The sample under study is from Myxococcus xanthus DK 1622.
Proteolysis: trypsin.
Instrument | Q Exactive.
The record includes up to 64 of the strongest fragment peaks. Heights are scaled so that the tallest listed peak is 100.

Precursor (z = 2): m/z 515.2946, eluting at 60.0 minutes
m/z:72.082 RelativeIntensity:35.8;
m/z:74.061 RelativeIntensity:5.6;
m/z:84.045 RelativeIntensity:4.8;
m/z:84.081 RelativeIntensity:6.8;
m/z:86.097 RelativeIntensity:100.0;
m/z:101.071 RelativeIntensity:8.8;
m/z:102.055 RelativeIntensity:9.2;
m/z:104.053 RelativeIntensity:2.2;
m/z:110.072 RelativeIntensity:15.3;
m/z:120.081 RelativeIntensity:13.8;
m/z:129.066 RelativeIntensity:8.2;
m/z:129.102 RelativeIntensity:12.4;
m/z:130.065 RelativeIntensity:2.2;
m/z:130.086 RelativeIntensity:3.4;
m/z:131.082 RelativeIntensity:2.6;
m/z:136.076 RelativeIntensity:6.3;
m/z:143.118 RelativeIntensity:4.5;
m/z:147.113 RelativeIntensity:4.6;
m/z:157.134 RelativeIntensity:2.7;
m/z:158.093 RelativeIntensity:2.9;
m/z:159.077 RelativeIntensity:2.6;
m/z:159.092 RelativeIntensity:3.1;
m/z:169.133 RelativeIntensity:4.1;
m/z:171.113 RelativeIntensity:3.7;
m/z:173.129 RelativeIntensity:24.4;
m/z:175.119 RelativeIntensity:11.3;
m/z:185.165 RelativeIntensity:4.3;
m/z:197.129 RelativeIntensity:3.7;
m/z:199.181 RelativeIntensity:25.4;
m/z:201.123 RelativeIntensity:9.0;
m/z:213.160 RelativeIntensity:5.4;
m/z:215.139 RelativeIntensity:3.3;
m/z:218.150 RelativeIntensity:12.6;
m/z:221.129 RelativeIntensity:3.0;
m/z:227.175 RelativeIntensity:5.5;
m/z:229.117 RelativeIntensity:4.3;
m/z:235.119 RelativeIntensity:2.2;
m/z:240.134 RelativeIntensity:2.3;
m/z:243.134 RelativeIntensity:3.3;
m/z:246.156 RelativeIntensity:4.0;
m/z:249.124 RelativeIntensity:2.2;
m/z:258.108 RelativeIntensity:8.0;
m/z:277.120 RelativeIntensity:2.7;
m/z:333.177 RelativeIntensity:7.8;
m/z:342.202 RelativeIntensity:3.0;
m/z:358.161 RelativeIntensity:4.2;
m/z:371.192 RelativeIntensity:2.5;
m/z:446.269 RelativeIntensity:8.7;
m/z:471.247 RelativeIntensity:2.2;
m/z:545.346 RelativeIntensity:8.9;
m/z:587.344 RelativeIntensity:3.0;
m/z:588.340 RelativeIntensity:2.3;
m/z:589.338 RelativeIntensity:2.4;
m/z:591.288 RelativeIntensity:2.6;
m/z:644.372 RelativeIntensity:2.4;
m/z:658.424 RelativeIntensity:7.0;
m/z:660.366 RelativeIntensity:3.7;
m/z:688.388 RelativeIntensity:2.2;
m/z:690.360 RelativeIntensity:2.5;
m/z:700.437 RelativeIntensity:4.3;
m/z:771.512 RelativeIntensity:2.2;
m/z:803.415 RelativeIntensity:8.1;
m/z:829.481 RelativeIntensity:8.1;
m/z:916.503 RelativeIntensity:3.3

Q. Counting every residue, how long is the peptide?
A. Its length is 9 residues.

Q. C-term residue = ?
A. K, that is, lysine.

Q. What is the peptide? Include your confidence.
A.
1. ILDLELN[+0.9840]AK [99%]

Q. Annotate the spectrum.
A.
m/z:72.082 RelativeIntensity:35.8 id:unassigned;
m/z:74.061 RelativeIntensity:5.6 id:unassigned;
m/z:84.045 RelativeIntensity:4.8 id:imm(E-H2O);
m/z:84.081 RelativeIntensity:6.8 id:imm(K-NH3);
m/z:86.097 RelativeIntensity:100.0 id:imm(L/I);
m/z:101.071 RelativeIntensity:8.8 id:unassigned;
m/z:102.055 RelativeIntensity:9.2 id:imm(E);
m/z:104.053 RelativeIntensity:2.2 id:unassigned;
m/z:110.072 RelativeIntensity:15.3 id:unassigned;
m/z:120.081 RelativeIntensity:13.8 id:unassigned;
m/z:129.066 RelativeIntensity:8.2 id:unassigned;
m/z:129.102 RelativeIntensity:12.4 id:y1-H2O;
m/z:130.065 RelativeIntensity:2.2 id:unassigned;
m/z:130.086 RelativeIntensity:3.4 id:y1-NH3;
m/z:131.082 RelativeIntensity:2.6 id:unassigned;
m/z:136.076 RelativeIntensity:6.3 id:unassigned;
m/z:143.118 RelativeIntensity:4.5 id:unassigned;
m/z:147.113 RelativeIntensity:4.6 id:y1;
m/z:157.134 RelativeIntensity:2.7 id:unassigned;
m/z:158.093 RelativeIntensity:2.9 id:unassigned;
m/z:159.077 RelativeIntensity:2.6 id:unassigned;
m/z:159.092 RelativeIntensity:3.1 id:unassigned;
m/z:169.133 RelativeIntensity:4.1 id:unassigned;
m/z:171.113 RelativeIntensity:3.7 id:unassigned;
m/z:173.129 RelativeIntensity:24.4 id:unassigned;
m/z:175.119 RelativeIntensity:11.3 id:unassigned;
m/z:185.165 RelativeIntensity:4.3 id:unassigned;
m/z:197.129 RelativeIntensity:3.7 id:unassigned;
m/z:199.181 RelativeIntensity:25.4 id:a2;
m/z:201.123 RelativeIntensity:9.0 id:y2-NH3;
m/z:213.160 RelativeIntensity:5.4 id:unassigned;
m/z:215.139 RelativeIntensity:3.3 id:unassigned;
m/z:218.150 RelativeIntensity:12.6 id:y2;
m/z:221.129 RelativeIntensity:3.0 id:unassigned;
m/z:227.175 RelativeIntensity:5.5 id:b2;
m/z:229.117 RelativeIntensity:4.3 id:unassigned;
m/z:235.119 RelativeIntensity:2.2 id:unassigned;
m/z:240.134 RelativeIntensity:2.3 id:unassigned;
m/z:243.134 RelativeIntensity:3.3 id:unassigned;
m/z:246.156 RelativeIntensity:4.0 id:unassigned;
m/z:249.124 RelativeIntensity:2.2 id:unassigned;
m/z:258.108 RelativeIntensity:8.0 id:unassigned;
m/z:277.120 RelativeIntensity:2.7 id:unassigned;
m/z:333.177 RelativeIntensity:7.8 id:y3;
m/z:342.202 RelativeIntensity:3.0 id:b3;
m/z:358.161 RelativeIntensity:4.2 id:int. DLE;
m/z:371.192 RelativeIntensity:2.5 id:unassigned;
m/z:446.269 RelativeIntensity:8.7 id:unassigned;
m/z:471.247 RelativeIntensity:2.2 id:int. LDLE;
m/z:545.346 RelativeIntensity:8.9 id:unassigned;
m/z:587.344 RelativeIntensity:3.0 id:unassigned;
m/z:588.340 RelativeIntensity:2.3 id:unassigned;
m/z:589.338 RelativeIntensity:2.4 id:unassigned;
m/z:591.288 RelativeIntensity:2.6 id:unassigned;
m/z:644.372 RelativeIntensity:2.4 id:unassigned;
m/z:658.424 RelativeIntensity:7.0 id:unassigned;
m/z:660.366 RelativeIntensity:3.7 id:unassigned;
m/z:688.388 RelativeIntensity:2.2 id:y6;
m/z:690.360 RelativeIntensity:2.5 id:unassigned;
m/z:700.437 RelativeIntensity:4.3 id:unassigned;
m/z:771.512 RelativeIntensity:2.2 id:unassigned;
m/z:803.415 RelativeIntensity:8.1 id:y7;
m/z:829.481 RelativeIntensity:8.1 id:unassigned;
m/z:916.503 RelativeIntensity:3.3 id:y8

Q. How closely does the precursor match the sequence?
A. Taking 515.2950 as the calculated m/z, the error equals -0.7 ppm.

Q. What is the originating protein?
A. NYN domain-containing protein (MXAN_6701, Q1CXQ5), residues 164 to 172.